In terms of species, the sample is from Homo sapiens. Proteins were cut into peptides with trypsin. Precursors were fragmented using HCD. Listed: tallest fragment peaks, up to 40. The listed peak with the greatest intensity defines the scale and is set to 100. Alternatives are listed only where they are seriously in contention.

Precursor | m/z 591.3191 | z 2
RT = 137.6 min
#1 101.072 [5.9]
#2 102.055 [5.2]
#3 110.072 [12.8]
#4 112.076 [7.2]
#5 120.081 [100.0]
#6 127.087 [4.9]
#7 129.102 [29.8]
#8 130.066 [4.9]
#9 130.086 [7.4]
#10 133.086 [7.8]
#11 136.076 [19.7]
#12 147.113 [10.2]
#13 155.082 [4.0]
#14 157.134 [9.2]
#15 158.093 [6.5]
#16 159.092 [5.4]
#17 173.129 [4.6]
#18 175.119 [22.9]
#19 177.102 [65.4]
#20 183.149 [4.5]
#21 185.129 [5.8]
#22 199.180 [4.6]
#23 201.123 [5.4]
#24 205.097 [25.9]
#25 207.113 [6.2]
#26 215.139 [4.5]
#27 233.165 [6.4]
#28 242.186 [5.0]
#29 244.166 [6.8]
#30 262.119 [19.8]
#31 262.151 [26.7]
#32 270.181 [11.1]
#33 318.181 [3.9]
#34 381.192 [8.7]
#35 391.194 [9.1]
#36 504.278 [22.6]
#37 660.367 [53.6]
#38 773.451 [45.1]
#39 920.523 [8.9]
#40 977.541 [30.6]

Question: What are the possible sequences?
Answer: GFGFIRLESR - fairly high

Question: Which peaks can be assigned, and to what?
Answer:
imm F: 120.081
a2: 177.102
y2: 262.151
b2: 205.097
y1: 175.119
y4: 504.278
b3: 262.119
y3: 391.194
y7: 920.523
y1-NH3: 158.093
imm E: 102.055
internal GFI: 318.181

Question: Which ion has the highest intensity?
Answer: m/z 120.081 is imm F: the immonium ion of phenylalanine.

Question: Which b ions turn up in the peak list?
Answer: b2 and b3.

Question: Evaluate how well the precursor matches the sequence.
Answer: The mass error is -9.8 ppm, as the calculated m/z is 591.3249.

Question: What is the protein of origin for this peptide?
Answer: Paraspeckle component 1 (PSPC1, Q8WXF1), residues 118 to 127.